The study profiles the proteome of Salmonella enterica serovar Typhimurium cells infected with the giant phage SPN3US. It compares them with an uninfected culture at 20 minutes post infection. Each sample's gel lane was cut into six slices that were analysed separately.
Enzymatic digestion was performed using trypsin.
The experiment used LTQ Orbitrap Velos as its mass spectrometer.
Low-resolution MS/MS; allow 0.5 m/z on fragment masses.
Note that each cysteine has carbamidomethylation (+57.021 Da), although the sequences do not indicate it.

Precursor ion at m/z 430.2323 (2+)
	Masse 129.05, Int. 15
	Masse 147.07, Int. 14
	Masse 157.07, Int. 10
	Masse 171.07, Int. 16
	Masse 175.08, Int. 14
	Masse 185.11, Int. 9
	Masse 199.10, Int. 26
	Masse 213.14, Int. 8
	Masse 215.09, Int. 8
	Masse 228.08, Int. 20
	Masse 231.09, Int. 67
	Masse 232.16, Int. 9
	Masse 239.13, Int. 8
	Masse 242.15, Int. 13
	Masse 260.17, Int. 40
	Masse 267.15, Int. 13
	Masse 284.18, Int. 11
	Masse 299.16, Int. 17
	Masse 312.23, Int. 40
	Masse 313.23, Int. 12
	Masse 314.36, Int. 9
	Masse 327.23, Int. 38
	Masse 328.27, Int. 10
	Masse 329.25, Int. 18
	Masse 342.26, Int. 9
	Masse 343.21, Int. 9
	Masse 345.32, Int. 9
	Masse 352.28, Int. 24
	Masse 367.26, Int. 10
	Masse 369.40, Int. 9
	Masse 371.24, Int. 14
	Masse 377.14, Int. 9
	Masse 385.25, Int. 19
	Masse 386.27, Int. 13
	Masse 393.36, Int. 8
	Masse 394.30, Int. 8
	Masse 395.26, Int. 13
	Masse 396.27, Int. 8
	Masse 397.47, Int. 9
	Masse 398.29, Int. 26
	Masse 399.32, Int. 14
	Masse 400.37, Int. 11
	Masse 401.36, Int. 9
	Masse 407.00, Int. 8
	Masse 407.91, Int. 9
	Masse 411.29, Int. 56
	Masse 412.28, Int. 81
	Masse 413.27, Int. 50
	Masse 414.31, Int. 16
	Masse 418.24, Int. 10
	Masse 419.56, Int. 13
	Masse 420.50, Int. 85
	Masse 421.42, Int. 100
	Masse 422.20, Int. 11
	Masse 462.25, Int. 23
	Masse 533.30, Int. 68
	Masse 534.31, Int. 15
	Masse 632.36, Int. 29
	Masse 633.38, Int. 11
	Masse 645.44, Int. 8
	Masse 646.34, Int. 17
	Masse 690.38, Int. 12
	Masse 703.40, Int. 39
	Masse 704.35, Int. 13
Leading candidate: GVAVADTAR
Confidence: 0.99
Not ruled out: none
Chemical formula: C35H62N12O13
Theoretical neutral mass: 858.4559 Da
Precursor error: -6.8 ppm
Matched intensity: 33%
Backbone bonds with an ion: 5 of 8
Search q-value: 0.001
Order not shown by the fragments: G1-V2, D6-A8
Peak identities: {"421.42": "prec-H2O++", "533.30": "y5+", "703.40": "y7+", "327.23": "b4+", "632.36": "y6+", "398.29": "b5+", "462.25": "y4+", "228.08": "b3+", "329.25": "y3-H2O+", "534.31": "y5+ 13C", "129.05": "a2+", "175.08": "y1+", "704.35": "y7+ 13C", "267.15": "y5++", "633.38": "y6+ 13C", "157.07": "b2+"}